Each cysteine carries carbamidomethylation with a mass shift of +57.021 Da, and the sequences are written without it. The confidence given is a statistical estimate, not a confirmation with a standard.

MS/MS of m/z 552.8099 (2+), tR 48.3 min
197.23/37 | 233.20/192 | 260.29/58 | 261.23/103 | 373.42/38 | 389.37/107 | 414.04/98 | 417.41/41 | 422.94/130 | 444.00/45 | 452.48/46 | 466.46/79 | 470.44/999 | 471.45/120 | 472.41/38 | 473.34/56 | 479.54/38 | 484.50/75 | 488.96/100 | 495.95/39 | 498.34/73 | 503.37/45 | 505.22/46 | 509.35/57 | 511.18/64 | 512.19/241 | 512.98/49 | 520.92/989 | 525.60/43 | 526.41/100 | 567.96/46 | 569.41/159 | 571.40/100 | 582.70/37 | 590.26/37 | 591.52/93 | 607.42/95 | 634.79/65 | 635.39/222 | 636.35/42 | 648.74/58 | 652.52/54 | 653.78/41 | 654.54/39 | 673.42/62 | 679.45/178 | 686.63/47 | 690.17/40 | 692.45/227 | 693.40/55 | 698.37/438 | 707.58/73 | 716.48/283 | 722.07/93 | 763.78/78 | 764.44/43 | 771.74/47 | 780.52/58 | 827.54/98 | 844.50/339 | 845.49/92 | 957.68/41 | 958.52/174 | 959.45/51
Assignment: M(ox)LQM(ox)VPLLK
Confidence: 99%
Elemental formula: C49H89N11O13S2
Calculated monoisotopic mass: 1103.6083 Da
Precursor mass error: -2.7 ppm
Intensity explained: 42%
Organism: Bos taurus
Neutral mass: 1103.605 Da
Order not shown by the fragments: none
What each peak is: {"233.20": "a2", "260.29": "y2", "261.23": "b2", "373.42": "y3", "389.37": "b3", "422.94": "y7²⁺", "470.44": "y4", "471.45": "y4+i", "569.41": "y5", "635.39": "b5", "636.35": "b5+i", "716.48": "y6", "827.54": "y7-NH3 or b7-H2O", "844.50": "y7", "845.49": "b7", "957.68": "y8", "958.52": "b8", "959.45": "b8+i"}

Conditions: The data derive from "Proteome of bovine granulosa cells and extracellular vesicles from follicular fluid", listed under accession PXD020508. The sample is from Bos taurus. Ultracentrifugation-isolated follicular fluid EVs and granulosa cells; 80 µg protein SDS-PAGE into 10 slices, DTT/iodoacetamide, in-gel trypsin digestion; nanoLC C18 (50 cm), LTQ Orbitrap Velos, positive DDA top-20 CID. Experimental condition: material: granulosa cells; setting: small antral follicles 3-6 mm; extract: SDS-PAGE 10 bands, in-gel trypsin digest. The digesting enzyme was trypsin. These spectra were measured on LTQ Orbitrap Velos. Fragment tolerance: 0.5 m/z.